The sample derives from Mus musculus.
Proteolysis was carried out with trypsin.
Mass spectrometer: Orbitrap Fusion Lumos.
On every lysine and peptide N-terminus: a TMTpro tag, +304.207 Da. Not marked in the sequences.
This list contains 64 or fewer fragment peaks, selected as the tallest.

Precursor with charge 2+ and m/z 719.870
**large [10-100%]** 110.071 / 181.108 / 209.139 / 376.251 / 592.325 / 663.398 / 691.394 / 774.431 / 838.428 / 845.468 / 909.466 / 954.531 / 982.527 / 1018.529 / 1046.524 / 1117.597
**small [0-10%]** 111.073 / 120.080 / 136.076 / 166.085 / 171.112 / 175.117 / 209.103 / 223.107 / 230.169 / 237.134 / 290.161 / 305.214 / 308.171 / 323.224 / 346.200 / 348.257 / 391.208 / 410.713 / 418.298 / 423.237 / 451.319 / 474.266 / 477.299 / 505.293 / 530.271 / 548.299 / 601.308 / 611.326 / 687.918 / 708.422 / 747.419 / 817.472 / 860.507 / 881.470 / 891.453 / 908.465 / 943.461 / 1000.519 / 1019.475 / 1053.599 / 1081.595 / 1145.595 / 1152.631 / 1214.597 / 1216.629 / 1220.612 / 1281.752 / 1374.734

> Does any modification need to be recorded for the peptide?
Yes - oxidation on M5.

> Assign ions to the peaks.
166.085 (y(1) +F); 223.107 (y(2) +G); 530.271 (y(5) +HVA); 601.308 (y(6) +A); 376.251 (b(1) +A); 477.299 (b(2) +T); 592.325 (b(3) +D); 691.394 (b(4) +V); 838.428 (b(5) +M(+15.99)); 909.466 (b(6) +A); 1046.524 (b(7) +H); 1145.595 (b(8) +V); 1216.629 (b(9) +A); 774.431 (b(5)-CH4SO); 845.468 (b(6)-CH4SO); 891.453 (b(6)-H2O); 982.527 (b(7)-CH4SO); 1081.595 (b(8)-CH4SO); 1152.631 (b(9)-CH4SO); 348.257 (a(1)); 663.398 (a(4)); 881.470 (a(6)); 1018.529 (a(7)); 1117.597 (a(8)); 171.112 (int(VA)); 181.108 (int(AH-CO)); 209.103 (int(AH)); 209.139 (int(HV-CO)); 237.134 (int(HV)); 308.171 (int(AHV)); 110.071 (Imm-H); 120.080 (Imm-F); 305.214 (tag ion); 111.073 (Imm-H 13C)

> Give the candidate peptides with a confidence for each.
ATDVM(+15.99)AHVAGF (99%)

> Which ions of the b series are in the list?
b1, b2, b3, b4, b5, b6, b7, b8 and b9.